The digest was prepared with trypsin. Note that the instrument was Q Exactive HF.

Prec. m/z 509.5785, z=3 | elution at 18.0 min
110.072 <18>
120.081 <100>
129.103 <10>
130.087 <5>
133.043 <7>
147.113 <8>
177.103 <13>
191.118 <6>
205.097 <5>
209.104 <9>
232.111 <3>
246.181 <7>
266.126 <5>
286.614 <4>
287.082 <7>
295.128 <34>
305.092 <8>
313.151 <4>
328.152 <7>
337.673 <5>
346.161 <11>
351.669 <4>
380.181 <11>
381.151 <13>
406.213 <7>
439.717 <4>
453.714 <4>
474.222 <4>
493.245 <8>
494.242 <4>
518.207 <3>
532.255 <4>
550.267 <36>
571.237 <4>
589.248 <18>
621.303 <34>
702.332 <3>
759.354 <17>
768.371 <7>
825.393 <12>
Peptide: AHHQDLGFAGSC[Carbamidomethyl]VK, 99%
PTMs: carbamidomethylation on C12; Theoretical neutral mass: 1525.7096 Da; Mass error: +2.7 ppm; Cleavages seen: 12 of 13; Measured neutral mass: 1525.714 Da; Order not shown by the fragments: A1-H2
Labelled peaks: 110.072 -> immonium H | 120.081 -> immonium F | 129.103 -> y1-H2O | 130.087 -> y1-NH3 | 133.043 -> immonium C(cam) | 147.113 -> y1 | 177.103 -> int GF-CO | 205.097 -> int GF | 209.104 -> b2 | 246.181 -> y2 | 266.126 -> int HQ | 286.614 -> b5-NH3 2+ | 287.082 -> int GSC[Carbamidomethyl]-H2O | 295.128 -> b5 2+ | 305.092 -> int GSC[Carbamidomethyl] | 328.152 -> b3-H2O | 346.161 -> b3 | 351.669 -> b6 2+ | 380.181 -> b7 2+ | 381.151 -> int HQD | 406.213 -> y3 | 453.714 -> b8 2+ | 474.222 -> b4 | 493.245 -> y4 | 518.207 -> int HHQD | 532.255 -> y5-H2O | 550.267 -> y5 | 571.237 -> b5-H2O | 589.248 -> b5 | 621.303 -> y6 | 702.332 -> b6 | 759.354 -> b7 | 768.371 -> y7 | 825.393 -> y8